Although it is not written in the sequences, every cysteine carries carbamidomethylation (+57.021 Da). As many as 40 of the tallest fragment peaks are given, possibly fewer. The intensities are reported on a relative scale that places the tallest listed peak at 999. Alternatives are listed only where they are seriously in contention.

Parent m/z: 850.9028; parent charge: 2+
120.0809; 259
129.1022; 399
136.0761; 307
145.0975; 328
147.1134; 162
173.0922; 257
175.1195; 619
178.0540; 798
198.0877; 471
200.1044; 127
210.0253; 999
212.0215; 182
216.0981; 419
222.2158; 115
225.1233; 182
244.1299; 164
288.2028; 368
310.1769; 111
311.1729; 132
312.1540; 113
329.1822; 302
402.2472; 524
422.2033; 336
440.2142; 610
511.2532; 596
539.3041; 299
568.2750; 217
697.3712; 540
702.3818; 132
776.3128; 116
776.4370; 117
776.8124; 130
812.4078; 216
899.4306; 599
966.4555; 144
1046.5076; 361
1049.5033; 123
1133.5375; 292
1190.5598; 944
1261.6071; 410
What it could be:
* (pyro)-QLSQAGSFSDGTHGGLR	99%
PTMs: cyclisation to pyroglutamate on the N-terminus; Theoretical neutral mass: 1699.7914 Da; Share of listed intensity explained: 66%; Bonds covered: 13 of 16; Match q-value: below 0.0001; Protein: Epiplakin (EPPK1, P58107); Species: Homo sapiens; Residues whose order the peaks leave open: Q1-L2, G11-T12
Labelled peaks: imm(F) (120.08), y1 (175.12), internal SQ-18 (198.09), internal QA (200.10), internal SQ (216.10), b2 (225.12), y2 (288.20), internal LSQ-18 (311.17), b3 (312.15), internal LSQ (329.18), y4 (402.25), b4-18 (422.20), b4 (440.21), b5 (511.25), y5 (539.30), b6 (568.28), y7 (697.37), y8 (812.41), y9 (899.43), y10 (1046.51), y11 (1133.54), y12 (1190.56), y13 (1261.61)

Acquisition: The sample was obtained from Homo sapiens. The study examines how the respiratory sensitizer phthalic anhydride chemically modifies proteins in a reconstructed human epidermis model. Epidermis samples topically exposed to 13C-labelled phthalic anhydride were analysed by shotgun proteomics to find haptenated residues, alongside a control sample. Sample conditions: material: reconstructed human epidermis; treatment: phthalic anhydride (13C). Proteins were proteolysed with trypsin. These spectra were measured on Q Exactive HF.